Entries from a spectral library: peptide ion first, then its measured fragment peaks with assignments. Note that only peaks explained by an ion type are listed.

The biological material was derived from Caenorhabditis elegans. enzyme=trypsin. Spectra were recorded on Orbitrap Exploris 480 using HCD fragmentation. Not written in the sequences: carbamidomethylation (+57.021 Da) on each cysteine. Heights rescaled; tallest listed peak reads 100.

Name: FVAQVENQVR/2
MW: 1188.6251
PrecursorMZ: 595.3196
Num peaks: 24
120.080 57 imm(F)
175.118 13 y1+
200.102 20 int. AQ
219.148 89 a2+
244.092 2 int. EN
247.143 43 b2+
274.186 5 y2+
299.170 7 int. VAQ
318.180 8 b3+
402.245 3 y3+
427.724 8 y7-H2O++
436.733 3 y7++
446.238 3 b4+
516.285 13 y4+
627.317 2 y5-H2O+
628.307 3 y5-NH3+
645.328 43 y5+
744.396 57 y6+
854.446 3 y7-H2O+
855.432 8 y7-NH3+
872.452 31 y7+
926.459 6 y8-NH3+
943.490 100 y8+
1042.558 5 y9+
Conf.: near certain

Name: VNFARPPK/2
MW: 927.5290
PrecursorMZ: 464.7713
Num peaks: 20
120.080 23 imm(F)
129.102 37 y1-H2O+
130.085 16 y1-NH3+
147.112 29 y1+
186.123 17 a2+
197.092 19 b2-NH3+
214.117 53 b2+
244.164 9 y2+
341.218 17 y3+
358.214 13 y6++
375.213 11 int. FAR
406.722 11 y7-NH3++
415.237 26 y7++
456.259 17 precursor-NH3++
497.317 16 y4+
568.352 47 y5+
588.323 13 b5+
715.422 100 y6+
812.442 18 y7-NH3+
829.462 57 y7+
Conf.: near certain

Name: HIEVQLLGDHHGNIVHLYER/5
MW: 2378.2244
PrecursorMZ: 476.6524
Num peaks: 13
136.075 45 imm(Y)
175.118 23 y1+
251.149 22 b2+
380.191 17 b3+
451.262 23 a4+
479.260 31 b4+
516.252 36 y13+++
553.946 39 y14+++
591.641 19 y15+++
607.315 25 b5+
610.316 100 y10-H2O++
619.323 19 y10++
717.364 42 y5+
Conf.: near certain

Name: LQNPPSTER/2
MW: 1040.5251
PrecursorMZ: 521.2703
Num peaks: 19
175.118 11 y1+
214.154 5 a2+
225.122 16 b2-NH3+
242.149 53 b2+
243.107 7 int. QN
295.149 4 y5++
339.166 4 b3-NH3+
343.675 24 y6++
356.191 12 b3+
455.720 6 y8-H2O++
492.238 4 y4+
589.291 26 y5+
668.336 4 y6-H2O+
669.316 4 y6-NH3+
686.343 90 y6+
782.374 4 y7-H2O+
783.358 6 y7-NH3+
800.386 100 y7+
911.413 8 y8-NH3+
Conf.: near certain

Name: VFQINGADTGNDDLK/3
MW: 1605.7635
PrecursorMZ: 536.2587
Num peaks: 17
120.080 100 imm(F)
129.065 15 int. GA
129.101 39 y1-H2O+
130.085 21 y1-NH3+
147.112 33 y1+
219.148 50 a2+
247.142 20 b2+
260.196 20 y2+
276.133 14 int. FQ
375.199 36 b3+
604.293 15 y5+
659.345 15 b6+
661.311 49 y6+
762.365 27 y7+
859.381 14 y8-H2O+
877.384 36 y8+
1101.480 13 y11-H2O+
Conf.: very likely